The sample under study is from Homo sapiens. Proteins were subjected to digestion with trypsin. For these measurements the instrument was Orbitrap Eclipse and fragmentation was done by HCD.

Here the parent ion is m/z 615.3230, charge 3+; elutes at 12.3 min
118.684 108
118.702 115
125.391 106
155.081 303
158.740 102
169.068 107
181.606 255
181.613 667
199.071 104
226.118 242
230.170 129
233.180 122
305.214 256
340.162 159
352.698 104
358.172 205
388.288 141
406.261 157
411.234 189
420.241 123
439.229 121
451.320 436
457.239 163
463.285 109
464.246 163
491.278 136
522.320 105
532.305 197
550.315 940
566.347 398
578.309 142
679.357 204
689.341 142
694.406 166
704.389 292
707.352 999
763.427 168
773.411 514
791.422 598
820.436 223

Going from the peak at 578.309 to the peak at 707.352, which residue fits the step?
Delta = 129.043; match: glutamate (E) (residue mass 129.043).

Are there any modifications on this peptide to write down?
Yes. To be listed: a TMTpro tag on the N-terminus and a TMTpro tag on K11.

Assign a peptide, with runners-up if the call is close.
[TMTpro]-DASEINSEQDK[TMTpro]
Conf.: 99%

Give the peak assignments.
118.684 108 n/a
118.702 115 n/a
125.391 106 n/a
155.081 303 n/a
158.740 102 n/a
169.068 107 n/a
181.606 255 n/a
181.613 667 n/a
199.071 104 n/a
226.118 242 n/a
230.170 129 n/a
233.180 122 n/a
305.214 256 tag ion
340.162 159 n/a
352.698 104 n/a
358.172 205 n/a
388.288 141 n/a
406.261 157 n/a
411.234 189 n/a
420.241 123 b1
439.229 121 n/a
451.320 436 y1
457.239 163 n/a
463.285 109 a2
464.246 163 n/a
491.278 136 b2
522.320 105 n/a
532.305 197 n/a
550.315 940 a3
566.347 398 y2
578.309 142 b3
679.357 204 a4
689.341 142 b4-H2O
694.406 166 y3
704.389 292 n/a
707.352 999 b4
763.427 168 n/a
773.411 514 n/a
791.422 598 n/a
820.436 223 b5

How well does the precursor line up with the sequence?
Error in ppm: +0.8 (calculated m/z 615.3225).